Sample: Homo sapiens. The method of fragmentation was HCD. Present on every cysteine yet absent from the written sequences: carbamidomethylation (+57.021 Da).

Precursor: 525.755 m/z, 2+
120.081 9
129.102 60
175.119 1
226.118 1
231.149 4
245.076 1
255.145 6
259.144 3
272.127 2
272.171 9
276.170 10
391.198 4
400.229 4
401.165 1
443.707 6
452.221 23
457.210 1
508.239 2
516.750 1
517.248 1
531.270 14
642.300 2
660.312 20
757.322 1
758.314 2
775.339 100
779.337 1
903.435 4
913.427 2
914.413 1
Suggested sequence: FKDEMQPR - 0.99
Molecular formula: C45H71N13O14S; Calculated monoisotopic mass: 1049.4964 Da; Bond coverage: 7 of 7; From protein: Proto-oncogene Mas (MAS1, P04201); Location: 303-310; Taxon: Homo sapiens; Neutral mass: 1049.495 Da; Order taken from the database: none
Fragment assignments: y6 (775.34), y7^2 (452.22), y5 (660.31), y4 (531.27), b2 (276.17), imm(F) (120.08), y2 (272.17), y7-NH3^2 (443.71), y2-NH3 (255.15), b3 (391.20), y7 (903.44), y3 (400.23), b2-NH3 (259.14), y6-NH3 (758.31), y5-H2O (642.30), internal-DE (245.08), y1 (175.12), prec-H2O^2 M+1 (517.25), prec-H2O^2 (516.75), y6-H2O (757.32), internal-QP (226.12), b6 (779.34)